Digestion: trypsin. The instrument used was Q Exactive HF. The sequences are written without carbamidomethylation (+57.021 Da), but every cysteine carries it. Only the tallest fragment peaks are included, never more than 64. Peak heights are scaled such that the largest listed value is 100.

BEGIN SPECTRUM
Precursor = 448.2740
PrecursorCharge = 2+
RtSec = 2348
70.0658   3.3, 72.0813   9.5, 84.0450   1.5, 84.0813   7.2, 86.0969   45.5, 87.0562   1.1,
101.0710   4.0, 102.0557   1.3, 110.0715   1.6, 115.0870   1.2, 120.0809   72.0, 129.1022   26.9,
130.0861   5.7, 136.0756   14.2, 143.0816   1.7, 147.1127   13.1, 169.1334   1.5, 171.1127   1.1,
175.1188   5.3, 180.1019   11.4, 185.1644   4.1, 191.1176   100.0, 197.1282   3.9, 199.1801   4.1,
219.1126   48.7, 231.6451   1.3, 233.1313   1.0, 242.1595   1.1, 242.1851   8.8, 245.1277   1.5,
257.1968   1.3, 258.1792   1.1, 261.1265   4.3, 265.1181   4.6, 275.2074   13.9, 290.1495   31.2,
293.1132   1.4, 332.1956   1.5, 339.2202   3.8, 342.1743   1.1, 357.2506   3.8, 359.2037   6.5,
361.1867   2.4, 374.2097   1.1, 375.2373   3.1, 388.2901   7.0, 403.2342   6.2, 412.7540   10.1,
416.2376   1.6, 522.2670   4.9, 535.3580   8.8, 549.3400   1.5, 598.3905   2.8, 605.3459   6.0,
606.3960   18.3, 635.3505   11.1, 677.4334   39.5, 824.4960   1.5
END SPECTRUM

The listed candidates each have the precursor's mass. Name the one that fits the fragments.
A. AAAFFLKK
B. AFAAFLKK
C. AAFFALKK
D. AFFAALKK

B.

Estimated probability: 99%
Peak annotations: y1 +K (147.11); y2 +K (275.21); y3 +L (388.29); y4 +F (535.36); y5 +A (606.40); y6 +A (677.43); y6^2+ (339.22); y7 +F (824.50); y7^2+ (412.75); b2 +AF (219.11); b3 +A (290.15); b4 +A (361.19); y1-H2O (129.10); y1-NH3 (130.09); y2-H2O (257.20); y2-NH3 (258.18); a2 (191.12); int(AA-CO) (115.09); int(AA) (143.08); int(LK) (242.19); int(AFL) (332.20); int(AAFL) (403.23); K-NH3 immonium (84.08); L/I immonium (86.10); F immonium (120.08)